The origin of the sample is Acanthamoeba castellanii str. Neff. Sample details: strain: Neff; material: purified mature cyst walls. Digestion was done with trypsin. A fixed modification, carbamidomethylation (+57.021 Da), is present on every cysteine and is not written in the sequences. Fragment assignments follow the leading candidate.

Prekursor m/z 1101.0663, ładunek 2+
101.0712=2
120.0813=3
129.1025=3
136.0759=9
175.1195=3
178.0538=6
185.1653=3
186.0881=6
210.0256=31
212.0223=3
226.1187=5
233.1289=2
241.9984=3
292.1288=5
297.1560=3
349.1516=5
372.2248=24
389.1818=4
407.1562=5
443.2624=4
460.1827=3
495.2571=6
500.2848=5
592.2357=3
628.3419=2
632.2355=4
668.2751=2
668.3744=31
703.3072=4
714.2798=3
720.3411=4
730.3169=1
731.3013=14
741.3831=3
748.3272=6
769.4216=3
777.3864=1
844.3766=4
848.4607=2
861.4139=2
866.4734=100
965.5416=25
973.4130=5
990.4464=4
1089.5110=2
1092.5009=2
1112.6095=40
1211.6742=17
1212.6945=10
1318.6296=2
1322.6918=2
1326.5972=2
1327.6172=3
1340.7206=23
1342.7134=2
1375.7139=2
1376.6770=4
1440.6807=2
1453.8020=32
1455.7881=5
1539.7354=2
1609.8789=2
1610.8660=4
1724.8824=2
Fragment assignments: 101.0712 is imm(Q), 120.0813 is imm(F), 129.1025 is y1-H2O+, 136.0759 is imm(Y), 186.0881 is b2+, 226.1187 is int. PQ, 292.1288 is int. YQ, 297.1560 is int. APQ, 349.1516 is b3+, 372.2248 is y3+, 407.1562 is int. YQD, 443.2624 is y4+, 460.1827 is b4-NH3+, 495.2571 is int. PTPAGA, 500.2848 is y5+, 592.2357 is b5+, 632.2355 is b6-NH3+, 668.3744 is y7+, 730.3169 is b7-H2O+, 731.3013 is b7-NH3+, 748.3272 is b7+, 769.4216 is y8+, 844.3766 is b8-NH3+, 848.4607 is y9-H2O+, 861.4139 is b8+, 866.4734 is y9+, 965.5416 is y10+, 973.4130 is b9-NH3+, 990.4464 is b9+, 1089.5110 is b10+, 1112.6095 is y11+, 1211.6742 is y12+, 1318.6296 is b12-NH3+, 1340.7206 is y13+, 1453.8020 is y14+, 1609.8789 is y16+
Shortlist:
  ANYQDGVLEVFVPTPAGAPQK | 99%
Modifications: none
Monoisotopic mass: 2200.1164 Da
Intensity explained: 78%
Source protein: Hsp20/alpha crystallin superfamily protein (ACA1_390590, L8GQ10)
Protein's organism: Acanthamoeba castellanii
Precursor neutral mass: 2200.118 Da
Order taken from the database: A1-N2, Q4-D5, G6-V7, P15-A16, P19-K21